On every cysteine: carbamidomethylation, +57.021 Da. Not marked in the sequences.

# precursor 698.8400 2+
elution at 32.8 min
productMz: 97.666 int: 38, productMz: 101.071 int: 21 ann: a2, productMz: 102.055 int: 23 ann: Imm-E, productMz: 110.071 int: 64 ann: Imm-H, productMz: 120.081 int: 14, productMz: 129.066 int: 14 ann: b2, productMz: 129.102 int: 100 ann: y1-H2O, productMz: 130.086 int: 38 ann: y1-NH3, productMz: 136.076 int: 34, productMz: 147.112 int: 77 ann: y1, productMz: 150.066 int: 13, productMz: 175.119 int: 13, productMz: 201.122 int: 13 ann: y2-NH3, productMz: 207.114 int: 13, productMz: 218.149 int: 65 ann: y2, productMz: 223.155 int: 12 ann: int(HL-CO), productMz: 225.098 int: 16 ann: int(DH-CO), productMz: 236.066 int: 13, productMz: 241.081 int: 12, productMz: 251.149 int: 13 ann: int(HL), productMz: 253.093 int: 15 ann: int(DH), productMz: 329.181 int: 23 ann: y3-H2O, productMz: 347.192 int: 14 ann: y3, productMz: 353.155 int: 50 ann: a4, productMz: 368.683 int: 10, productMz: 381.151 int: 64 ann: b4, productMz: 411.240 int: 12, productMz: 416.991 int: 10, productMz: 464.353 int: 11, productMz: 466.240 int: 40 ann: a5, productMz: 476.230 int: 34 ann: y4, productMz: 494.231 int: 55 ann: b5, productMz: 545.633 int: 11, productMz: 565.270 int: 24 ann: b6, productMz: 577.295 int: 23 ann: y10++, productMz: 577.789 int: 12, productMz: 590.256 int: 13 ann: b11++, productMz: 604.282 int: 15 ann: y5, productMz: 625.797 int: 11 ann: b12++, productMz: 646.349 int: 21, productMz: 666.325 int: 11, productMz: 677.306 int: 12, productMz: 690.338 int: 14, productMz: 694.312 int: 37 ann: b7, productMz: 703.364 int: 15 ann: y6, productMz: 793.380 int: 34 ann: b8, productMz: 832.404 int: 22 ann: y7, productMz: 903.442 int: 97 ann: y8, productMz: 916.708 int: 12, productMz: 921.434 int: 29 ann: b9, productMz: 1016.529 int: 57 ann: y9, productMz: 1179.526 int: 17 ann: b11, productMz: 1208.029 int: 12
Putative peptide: GADHLAQ[+0.9840]VQQ[+0.9840]EAK
Probability correct: 98%
Modified residues: deamidation on Q7 and deamidation on Q10
Explained intensity: 79%
Bonds covered: 11 of 12
Order taken from the database: G1-A2

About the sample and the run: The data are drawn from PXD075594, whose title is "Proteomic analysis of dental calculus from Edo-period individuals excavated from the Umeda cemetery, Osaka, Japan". Sample conditions: organism: Homo sapiens; material: dental calculus (archaeological). Protease for the digest: trypsin. Instrument = Q Exactive Plus; fragmentation = HCD.